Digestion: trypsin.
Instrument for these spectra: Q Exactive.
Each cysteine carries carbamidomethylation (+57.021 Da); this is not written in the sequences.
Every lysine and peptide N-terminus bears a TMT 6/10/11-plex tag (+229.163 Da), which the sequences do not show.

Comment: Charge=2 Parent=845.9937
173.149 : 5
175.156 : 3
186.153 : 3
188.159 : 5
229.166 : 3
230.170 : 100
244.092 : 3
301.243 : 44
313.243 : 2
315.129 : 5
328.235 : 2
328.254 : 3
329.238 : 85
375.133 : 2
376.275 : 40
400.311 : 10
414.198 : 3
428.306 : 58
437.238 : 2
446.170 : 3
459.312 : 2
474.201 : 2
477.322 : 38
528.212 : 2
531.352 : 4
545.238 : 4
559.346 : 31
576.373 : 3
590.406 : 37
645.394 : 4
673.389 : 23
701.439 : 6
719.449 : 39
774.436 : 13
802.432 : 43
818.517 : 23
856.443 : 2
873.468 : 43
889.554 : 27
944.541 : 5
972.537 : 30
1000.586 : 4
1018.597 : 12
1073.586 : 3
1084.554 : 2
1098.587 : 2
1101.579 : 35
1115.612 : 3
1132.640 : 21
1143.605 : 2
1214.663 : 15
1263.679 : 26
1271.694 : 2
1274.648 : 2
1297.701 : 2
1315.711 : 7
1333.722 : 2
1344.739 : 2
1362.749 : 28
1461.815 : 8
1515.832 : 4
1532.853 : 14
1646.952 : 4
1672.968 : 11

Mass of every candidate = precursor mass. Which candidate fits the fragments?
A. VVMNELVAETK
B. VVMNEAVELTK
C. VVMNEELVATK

B, i.e. VVMNEAVELTK.

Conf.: 0.99
Annotation: 376.275 y(1); 477.322 y(2); 590.406 y(3); 719.449 y(4); 818.517 y(5); 889.554 y(6); 1018.597 y(7); 1132.640 y(8); 1263.679 y(9); 1362.749 y(10); 329.238 b(1); 428.306 b(2); 559.346 b(3); 673.389 b(4); 802.432 b(5); 873.468 b(6); 972.537 b(7); 1101.579 b(8); 1214.663 b(9); 1315.711 b(10); 459.312 y(2)-H2O; 701.439 y(4)-H2O; 1000.586 y(7)-H2O; 1115.612 y(8)-NH3; 1344.739 y(10)-H2O; 856.443 b(6)-NH3; 1084.554 b(8)-NH3; 1297.701 b(10)-H2O; 301.243 a(1); 400.311 a(2); 531.352 a(3); 645.394 a(4); 774.436 a(5); 944.541 a(7); 1073.586 a(8); 244.092 NE internal; 315.129 NEA internal; 375.133 MNE internal; 414.198 NEAV internal; 446.170 MNEA internal; 474.201 VMNE internal; 230.170 whole tag